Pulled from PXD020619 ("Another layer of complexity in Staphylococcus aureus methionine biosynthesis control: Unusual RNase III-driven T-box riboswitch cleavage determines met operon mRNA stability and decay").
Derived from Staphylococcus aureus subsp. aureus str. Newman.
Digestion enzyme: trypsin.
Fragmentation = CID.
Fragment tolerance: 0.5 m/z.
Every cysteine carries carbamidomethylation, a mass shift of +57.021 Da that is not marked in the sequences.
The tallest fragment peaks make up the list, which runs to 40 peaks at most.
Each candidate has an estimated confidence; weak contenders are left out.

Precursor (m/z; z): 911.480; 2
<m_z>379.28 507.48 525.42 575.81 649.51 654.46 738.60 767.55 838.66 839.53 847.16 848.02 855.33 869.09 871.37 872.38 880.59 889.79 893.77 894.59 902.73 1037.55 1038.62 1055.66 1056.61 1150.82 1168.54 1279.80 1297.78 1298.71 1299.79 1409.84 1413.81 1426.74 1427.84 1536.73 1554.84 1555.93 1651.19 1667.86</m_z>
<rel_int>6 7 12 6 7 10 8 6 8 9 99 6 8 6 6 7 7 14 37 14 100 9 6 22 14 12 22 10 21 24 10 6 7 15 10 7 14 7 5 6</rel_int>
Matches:
- EIR[+10.0083]DLTTSEIEEQIK[+8.0142], probability 99%
Molecular formula: C64[13C]12H130N14[15N]6O30 | Calculated monoisotopic mass: 1820.9486 Da | Intensity explained: 78% | Cleavages seen: 11 of 14 | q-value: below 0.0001 | Protein match: Large ribosomal subunit protein uL29 (rpmC, P66172) | Residues: 5-19 | Order not shown by the fragments: I2-R3, L5-T6, S8-E9
Assigned peaks: 379.28 y3-NH3, 525.42 y4, 649.51 b11^2, 654.46 y5, 738.60 b6, 767.55 y6, 839.53 b7, 847.16 y14^2, 902.73 precursor-H2O^2, 1037.55 b9-H2O, 1055.66 b9, 1056.61 b9 isotope, 1150.82 b10-H2O, 1168.54 b10 or y10-NH3, 1279.80 b11-H2O, 1297.78 b11, 1298.71 y11, 1299.79 y11 isotope, 1409.84 b12-NH3, 1413.81 y12, 1426.74 b12, 1427.84 b12 isotope, 1536.73 b13-H2O, 1554.84 b13, 1555.93 b13 isotope, 1667.86 b14